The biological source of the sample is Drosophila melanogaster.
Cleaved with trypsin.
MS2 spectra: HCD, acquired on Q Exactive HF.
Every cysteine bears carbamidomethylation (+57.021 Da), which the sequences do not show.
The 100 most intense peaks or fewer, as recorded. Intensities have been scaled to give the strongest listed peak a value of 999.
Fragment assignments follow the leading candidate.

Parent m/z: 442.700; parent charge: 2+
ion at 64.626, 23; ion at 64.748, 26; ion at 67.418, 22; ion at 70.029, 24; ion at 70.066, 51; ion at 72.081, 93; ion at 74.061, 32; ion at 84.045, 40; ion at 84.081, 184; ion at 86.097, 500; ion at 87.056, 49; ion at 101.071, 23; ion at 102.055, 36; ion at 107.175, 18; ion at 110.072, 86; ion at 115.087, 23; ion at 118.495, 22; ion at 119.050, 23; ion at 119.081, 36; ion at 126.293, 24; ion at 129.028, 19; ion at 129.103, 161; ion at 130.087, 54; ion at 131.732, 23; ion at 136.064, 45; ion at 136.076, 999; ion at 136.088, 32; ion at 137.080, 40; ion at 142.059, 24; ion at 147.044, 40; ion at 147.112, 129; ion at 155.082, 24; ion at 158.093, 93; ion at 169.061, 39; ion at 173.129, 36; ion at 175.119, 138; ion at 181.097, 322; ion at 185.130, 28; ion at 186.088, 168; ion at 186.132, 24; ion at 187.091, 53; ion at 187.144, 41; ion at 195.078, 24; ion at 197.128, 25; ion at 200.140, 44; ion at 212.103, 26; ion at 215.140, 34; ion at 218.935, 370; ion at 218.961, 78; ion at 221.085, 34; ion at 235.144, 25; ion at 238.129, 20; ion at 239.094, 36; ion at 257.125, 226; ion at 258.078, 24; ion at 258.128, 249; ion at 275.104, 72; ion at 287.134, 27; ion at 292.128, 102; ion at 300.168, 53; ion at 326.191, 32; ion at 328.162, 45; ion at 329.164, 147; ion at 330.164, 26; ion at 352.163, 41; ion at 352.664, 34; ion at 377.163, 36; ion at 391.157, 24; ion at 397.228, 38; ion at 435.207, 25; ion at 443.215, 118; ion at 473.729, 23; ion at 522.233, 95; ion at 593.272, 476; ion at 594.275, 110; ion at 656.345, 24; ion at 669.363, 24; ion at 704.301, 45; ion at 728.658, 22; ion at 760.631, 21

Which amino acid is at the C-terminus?
R = arginine.

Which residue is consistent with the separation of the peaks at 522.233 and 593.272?
The separation is 71.039, consistent with alanine (A) at residue mass 71.037.

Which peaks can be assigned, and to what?
175.12 → y1
435.21 → y3
522.23 → y4
593.27 → y5
292.13 → b2
158.09 → y1-NH3
287.13 → y2-NH3
704.30 → y6-NH3
352.16 → y6-H2O^2
275.10 → b2-NH3
84.05 → E-H2O immonium
101.07 → Q immonium
102.06 → E immonium
136.08 → Y immonium
137.08 → Y immonium+i
352.66 → y6-H2O^2+i
594.28 → y5+i

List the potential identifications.
1. YQASMER, probability 0.90

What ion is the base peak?
The signal at m/z 136.076 is annotated Y immonium: the immonium ion of tyrosine.

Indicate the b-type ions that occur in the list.
b2.